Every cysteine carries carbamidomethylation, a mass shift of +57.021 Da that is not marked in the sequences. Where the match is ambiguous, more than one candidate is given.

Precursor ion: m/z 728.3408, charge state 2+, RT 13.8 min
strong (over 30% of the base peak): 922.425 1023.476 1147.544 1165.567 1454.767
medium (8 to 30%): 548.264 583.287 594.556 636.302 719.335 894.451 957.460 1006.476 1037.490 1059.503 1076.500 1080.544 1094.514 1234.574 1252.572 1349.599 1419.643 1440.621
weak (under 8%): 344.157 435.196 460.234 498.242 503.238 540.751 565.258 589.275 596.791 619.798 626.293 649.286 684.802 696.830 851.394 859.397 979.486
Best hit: SRAYSASQATAASNA (prob. 0.99)
Modifications: none
Formula: C58H94N20O24
Calculated monoisotopic mass: 1454.6750 Da
Cleavages seen: 8 of 14
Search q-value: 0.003
Neutral mass: 1454.667 Da
Cleavage: one end was not made by the enzyme
Annotated peaks: 344.157 y4-H2O; 460.234 b4-H2O; 503.238 b10-H2O 2+; 565.258 b5; 583.287 b12 2+; 636.302 b6; 719.335 parent-H2O 2+; 851.394 b8; 922.425 b9; 1006.476 b10-NH3; 1023.476 b10; 1076.500 b11-H2O; 1094.514 b11; 1147.544 b12-H2O; 1165.567 b12; 1234.574 b13-H2O; 1252.572 b13; 1349.599 b14-NH3

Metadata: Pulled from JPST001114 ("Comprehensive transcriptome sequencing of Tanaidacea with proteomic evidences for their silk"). Organism(s): Zeuxo ezoensis. Transcriptomes of 23 tanaidacean crustaceans were sequenced to find silk genes, and the silk of Zeuxo ezoensis was analysed by proteomics to confirm the silk proteins. The MS part consists of one blank and five silk protein samples. Digest: trypsin. The instrument in this experiment was timsTOF Pro.